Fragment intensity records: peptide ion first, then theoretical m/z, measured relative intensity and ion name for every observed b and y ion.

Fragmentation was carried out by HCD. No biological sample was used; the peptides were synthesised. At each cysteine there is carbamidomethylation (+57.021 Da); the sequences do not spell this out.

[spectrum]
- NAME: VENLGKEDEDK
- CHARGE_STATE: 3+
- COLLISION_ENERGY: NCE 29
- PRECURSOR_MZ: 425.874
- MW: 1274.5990
#mz  height  assignment
147.113  0.17  y1
229.118  0.27  b2
262.140  0.21  y2
343.161  0.05  b3
391.182  0.10  y3
410.688  0.17  y7(2+)
467.230  0.26  y8(2+)
506.209  0.10  y4
524.251  0.76  y9(2+)
588.773  1.00  y10(2+)
635.252  0.24  y5
763.347  0.07  y6
820.368  0.55  y7
933.452  0.10  y8

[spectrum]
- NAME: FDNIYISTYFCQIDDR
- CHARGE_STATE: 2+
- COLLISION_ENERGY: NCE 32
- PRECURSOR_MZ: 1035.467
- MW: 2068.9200
#mz  height  assignment
175.119  0.24  y1
263.103  0.19  b2
290.146  1.00  y2
377.146  0.67  b3
405.173  0.25  y3
490.230  0.19  b4
518.257  0.05  y4
653.293  0.06  b5
806.346  0.08  y6
953.415  0.26  y7
1116.478  0.23  y8
1217.526  0.21  y9
1304.558  0.79  y10
1417.642  0.45  y11
1580.705  0.38  y12

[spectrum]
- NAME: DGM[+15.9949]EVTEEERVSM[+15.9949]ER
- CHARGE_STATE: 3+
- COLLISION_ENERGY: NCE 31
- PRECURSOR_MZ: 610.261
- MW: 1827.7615
#mz  height  assignment
173.056  0.05  b2
175.119  0.05  y1
304.162  0.01  y2
320.091  0.19  b3
397.203  0.04  y6(2+)
449.134  0.08  b4
461.724  0.11  y7(2+)
526.245  0.09  y8(2+)
538.229  0.02  y4
548.202  0.01  b5
590.767  0.16  y9(2+)
637.297  0.02  y5
641.291  1.00  y10(2+)
690.825  0.65  y11(2+)
755.346  0.81  y12(2+)
828.864  0.03  y13(2+)

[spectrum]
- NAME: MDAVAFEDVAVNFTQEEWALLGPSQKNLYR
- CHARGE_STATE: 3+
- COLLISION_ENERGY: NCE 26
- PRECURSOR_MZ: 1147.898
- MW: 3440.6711
#mz  height  assignment
175.119  0.10  y1
247.075  0.29  b2
318.112  1.00  b3
338.182  0.03  y2
417.180  0.29  b4
451.266  0.02  y3
488.217  0.21  b5
503.277  0.02  y8(2+)
531.788  0.06  y9(2+)
565.309  0.05  y4
588.330  0.02  y10(2+)
635.286  0.15  b6
644.872  0.02  y11(2+)
693.404  0.03  y5
764.328  0.08  b7
773.430  0.02  y13(2+)
879.355  0.12  b8
908.495  0.02  y7
966.502  0.03  y16(2+)
978.424  0.11  b9
1005.548  0.13  y8
1017.026  0.05  y17(2+)
1049.461  0.06  b10
1062.569  0.32  y9
1090.560  0.08  y18(2+)
1175.653  0.16  y10
1197.116  0.19  y20(2+)
1232.635  0.30  y21(2+)
1282.169  0.09  y22(2+)
1288.737  0.07  y11
1339.682  0.12  y23(2+)
1404.204  0.16  y24(2+)
1409.641  0.03  b13
1477.738  0.13  y25(2+)
1513.256  0.14  y26(2+)
1545.854  0.03  y13

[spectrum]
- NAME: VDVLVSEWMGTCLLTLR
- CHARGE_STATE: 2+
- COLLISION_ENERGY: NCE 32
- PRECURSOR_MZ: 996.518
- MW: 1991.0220
#mz  height  assignment
175.119  0.23  y1
215.103  0.25  b2
288.203  0.05  y2
314.171  1.00  b3
389.251  0.21  y3
427.255  0.60  b4
502.335  0.07  y4
526.324  0.08  b5
775.449  0.09  y6
876.497  0.20  y7
928.477  0.05  b8
933.519  0.85  y8
1064.559  0.62  y9
1250.638  0.69  y10
1379.681  0.15  y11
1466.713  0.77  y12
1565.781  0.22  y13

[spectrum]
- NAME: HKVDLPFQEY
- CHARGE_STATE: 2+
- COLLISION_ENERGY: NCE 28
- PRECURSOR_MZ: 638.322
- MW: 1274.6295
#mz  height  assignment
182.081  0.38  y1
266.161  0.17  b2
297.174  0.01  b5(2+)
311.124  0.15  y2
345.700  0.14  b6(2+)
365.230  0.07  b3
419.235  0.24  b7(2+)
439.182  0.15  y3
480.257  0.20  b4
483.264  0.79  b8(2+)
547.785  1.00  b9(2+)
586.251  0.04  y4
593.341  0.97  b5
683.304  0.43  y5
690.393  0.10  b6
796.388  0.07  y6
837.462  0.48  b7
965.520  0.51  b8
1010.483  0.01  y8
1094.563  0.11  b9
1138.578  0.03  y9

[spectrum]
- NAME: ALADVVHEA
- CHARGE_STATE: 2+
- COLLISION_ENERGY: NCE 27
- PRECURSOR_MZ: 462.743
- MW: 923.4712
#mz  height  assignment
185.128  0.63  b2
219.098  0.01  y2
256.166  0.07  b3
277.650  0.01  y5(2+)
356.156  0.40  y3
370.682  0.02  y7(2+)
371.193  0.04  b4
418.219  0.01  b8(2+)
427.224  0.05  y8(2+)
455.225  0.15  y4
470.261  0.01  b5
554.293  0.14  y5
569.329  0.01  b6
669.320  0.31  y6
706.388  0.01  b7
740.357  1.00  y7
835.431  0.01  b8
853.441  0.03  y8

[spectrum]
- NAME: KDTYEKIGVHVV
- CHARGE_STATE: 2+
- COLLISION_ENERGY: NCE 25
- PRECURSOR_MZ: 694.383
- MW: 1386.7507
#mz  height  assignment
244.129  0.08  b2
345.177  0.04  b3
354.214  0.09  y3
510.303  0.05  y5
586.309  0.40  b10(2+)
623.388  0.06  y6
630.335  0.12  y11(2+)
635.843  1.00  b11(2+)
751.482  0.07  y7
765.378  0.04  b6
880.525  0.03  y8
1034.552  0.08  b9
1144.636  0.10  y10
1259.663  0.05  y11

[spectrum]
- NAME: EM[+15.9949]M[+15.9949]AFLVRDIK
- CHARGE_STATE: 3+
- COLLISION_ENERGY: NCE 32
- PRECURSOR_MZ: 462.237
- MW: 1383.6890
#mz  height  assignment
147.113  0.54  y1
260.197  1.00  y2
266.166  0.23  y4(2+)
277.085  0.05  b2
315.700  0.01  y5(2+)
372.242  0.09  y6(2+)
375.224  0.02  y3
445.777  0.20  y7(2+)
481.295  0.24  y8(2+)
531.325  0.06  y4
554.813  0.18  y9(2+)
628.331  0.02  y10(2+)
630.393  0.20  y5
743.477  0.21  y6
890.546  0.13  y7
961.583  0.05  y8

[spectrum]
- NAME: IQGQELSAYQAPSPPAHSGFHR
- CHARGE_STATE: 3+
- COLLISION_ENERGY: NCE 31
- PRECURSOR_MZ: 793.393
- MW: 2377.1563
#mz  height  assignment
175.119  0.36  y1
242.150  0.39  b2
299.171  0.15  b3
312.178  0.10  y2
454.728  0.13  y8(2+)
503.254  0.88  y9(2+)
595.297  0.36  y11(2+)
603.300  0.23  y5
630.815  0.15  y12(2+)
740.359  0.14  y6
776.376  0.32  y14(2+)
811.895  0.10  y15(2+)
855.411  0.17  y16(2+)
908.449  0.27  y8
911.953  0.11  y17(2+)
976.474  0.13  y18(2+)
1005.501  0.45  y9
1069.014  0.26  y20(2+)
1189.585  1.00  b11
1189.586  1.00  y11
1260.623  0.23  y12

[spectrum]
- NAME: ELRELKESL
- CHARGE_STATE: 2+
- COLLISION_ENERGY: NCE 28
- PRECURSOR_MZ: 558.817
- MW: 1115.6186
#mz  height  assignment
132.102  0.17  y1
219.134  0.56  y2
243.134  0.06  b2
348.177  0.08  y3
385.232  0.06  b6(2+)
399.235  0.07  b3
437.753  0.06  y7(2+)
449.753  0.67  b7(2+)
476.271  0.15  y4
493.269  1.00  b8(2+)
494.295  0.48  y8(2+)
528.278  0.11  b4
589.356  0.04  y5
641.362  0.34  b5
769.457  0.72  b6
874.499  0.06  y7
898.499  0.47  b7

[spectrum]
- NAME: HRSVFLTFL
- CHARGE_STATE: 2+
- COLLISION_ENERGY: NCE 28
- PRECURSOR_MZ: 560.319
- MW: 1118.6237
#mz  height  assignment
132.102  0.34  y1
279.170  0.85  y2
314.172  0.11  b5(2+)
370.714  0.18  b6(2+)
380.218  0.08  y3
421.238  1.00  b7(2+)
480.268  0.12  b4
494.772  0.36  b8(2+)
627.336  0.23  b5
740.420  0.53  b6
841.468  0.92  b7
988.536  0.29  b8

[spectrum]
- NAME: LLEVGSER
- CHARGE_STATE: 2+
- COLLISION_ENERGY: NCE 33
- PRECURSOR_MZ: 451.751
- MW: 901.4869
#mz  height  assignment
175.119  0.17  y1
227.175  0.28  b2
304.162  0.02  y2
356.218  0.10  b3
391.194  0.02  y3
448.215  0.40  y4
547.283  0.43  y5
676.326  1.00  y6
789.410  0.22  y7

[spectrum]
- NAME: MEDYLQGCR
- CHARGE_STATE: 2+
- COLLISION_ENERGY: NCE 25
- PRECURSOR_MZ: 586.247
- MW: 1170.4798
#mz  height  assignment
175.119  0.24  y1
261.090  0.47  b2
376.117  0.36  b3
392.171  0.41  y3
520.230  0.66  y4
539.181  0.13  b4
633.314  0.60  y5
796.377  0.36  y6
911.404  1.00  y7
1040.447  0.39  y8